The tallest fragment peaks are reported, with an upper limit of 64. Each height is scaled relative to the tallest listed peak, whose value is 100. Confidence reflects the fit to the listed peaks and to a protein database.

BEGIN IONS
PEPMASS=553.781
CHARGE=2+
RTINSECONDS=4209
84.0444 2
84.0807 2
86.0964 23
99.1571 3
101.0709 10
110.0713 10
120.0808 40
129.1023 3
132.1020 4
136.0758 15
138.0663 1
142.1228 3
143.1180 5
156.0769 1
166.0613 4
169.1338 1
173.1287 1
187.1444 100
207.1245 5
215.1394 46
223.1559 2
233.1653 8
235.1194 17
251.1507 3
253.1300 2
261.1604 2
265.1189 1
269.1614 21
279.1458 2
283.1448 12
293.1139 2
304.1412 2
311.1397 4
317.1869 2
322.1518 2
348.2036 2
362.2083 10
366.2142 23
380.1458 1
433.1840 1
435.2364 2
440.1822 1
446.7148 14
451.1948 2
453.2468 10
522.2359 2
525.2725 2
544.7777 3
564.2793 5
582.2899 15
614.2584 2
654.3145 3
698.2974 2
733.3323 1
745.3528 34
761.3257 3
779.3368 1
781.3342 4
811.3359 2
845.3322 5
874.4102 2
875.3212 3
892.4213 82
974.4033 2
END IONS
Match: TLFYESPHL (prob. 99%)
Modifications: none | Calculated monoisotopic mass: 1105.5444 Da | Explained intensity: 88% | Bonds covered: 7 of 8 | Source protein: Protein phosphatase 1 regulatory subunit 35 (PPP1R35, Q8TAP8) | Location: 213-221 | Organism: Homo sapiens | Residues whose order the peaks leave open: T1-L2
What each peak is:
ion	m/z
y1	132.1020
y2	269.1614
y3	366.2142
y4	453.2468
y5	582.2899
y6	745.3528
y7	892.4213
y7++	446.7148
b2	215.1394
b3	362.2083
b4	525.2725
b5	654.3145
y2-H2O	251.1507
y3-H2O	348.2036
y4-H2O	435.2364
y5-H2O	564.2793
y7-H2O	874.4102
a2	187.1444
precursor-H2O++	544.7777
internal PH-CO	207.1245
internal LF-CO	233.1653
internal PH	235.1194
internal LF	261.1604
internal YE-CO	265.1189
internal FY-CO	283.1448
internal YE	293.1139
internal SPH-H2O	304.1412
internal FY	311.1397
internal SPH	322.1518
internal YES	380.1458
internal FYE	440.1822
internal ESPH	451.1948
E-H2O immonium	84.0444
L/I immonium	86.0964
H immonium	110.0713
F immonium	120.0808
Y immonium	136.0758

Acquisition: Source organism: Homo sapiens. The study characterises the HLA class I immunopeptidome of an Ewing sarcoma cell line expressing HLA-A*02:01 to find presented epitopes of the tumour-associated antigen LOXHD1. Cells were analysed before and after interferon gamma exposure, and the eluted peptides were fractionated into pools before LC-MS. Conditions of this sample: run type: fraction series; strain: SK-N-MC expressing HLA-A*02:01; material: cells; health: Ewing sarcoma; treatment: interferon gamma; dose: 100 IU/mL; time: 24 h; extract: HLA class I peptides (bb7.2 immunoprecipitation); fraction: 4. Digestion protocol: none (no protease). Peptides were fragmented with HCD and the spectra were recorded on Orbitrap Fusion.